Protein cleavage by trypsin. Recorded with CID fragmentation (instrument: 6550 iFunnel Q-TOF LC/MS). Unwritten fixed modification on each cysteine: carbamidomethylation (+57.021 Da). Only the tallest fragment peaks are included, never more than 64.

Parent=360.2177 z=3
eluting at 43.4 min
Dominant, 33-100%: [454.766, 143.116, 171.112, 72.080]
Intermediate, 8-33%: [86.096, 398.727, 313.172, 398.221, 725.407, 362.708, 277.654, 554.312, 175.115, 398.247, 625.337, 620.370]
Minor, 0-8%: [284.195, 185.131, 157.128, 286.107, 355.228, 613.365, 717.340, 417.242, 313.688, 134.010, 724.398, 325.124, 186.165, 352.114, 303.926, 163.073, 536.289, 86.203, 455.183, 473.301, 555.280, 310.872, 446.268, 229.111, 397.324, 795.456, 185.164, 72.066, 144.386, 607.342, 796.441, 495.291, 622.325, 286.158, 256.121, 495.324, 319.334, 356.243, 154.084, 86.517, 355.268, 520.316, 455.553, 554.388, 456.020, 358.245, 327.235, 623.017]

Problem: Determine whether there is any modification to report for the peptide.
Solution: No modifications to list.

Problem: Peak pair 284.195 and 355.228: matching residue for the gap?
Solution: Subtraction gives 71.033, which matches the residue mass of alanine (A) (71.037).

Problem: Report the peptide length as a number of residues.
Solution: Length: 10 residues.

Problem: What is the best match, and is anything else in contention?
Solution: AVLAVAHLER
Certainty: very strong, 99%

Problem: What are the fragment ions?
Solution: immonium V = 72.080; immonium L/I = 86.096; a2 = 143.116; b2 = 171.112; y1 = 175.115; y4++ = 277.654; b3 = 284.195; y5++ = 313.172; a4 = 327.235; b4 = 355.228; y6++ = 362.708; y7++ = 398.221; y3 = 417.242; y8++ = 454.766; y9-H2O++ = 495.291; y4-H2O = 536.289; y4 = 554.312; y5-H2O = 607.342; y5 = 625.337; y6 = 724.398; y7 = 795.456

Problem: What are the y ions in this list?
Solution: y1, y3, y4, y5, y6, y7 and y8.

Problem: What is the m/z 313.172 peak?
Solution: Identity of m/z 313.172: y5++ - the last 5 residues (AHLER), charge 2+.

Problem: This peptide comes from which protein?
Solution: T-complex protein 1 subunit epsilon (L484_027635, W9RKH7, Morus notabilis), residues 188 to 197.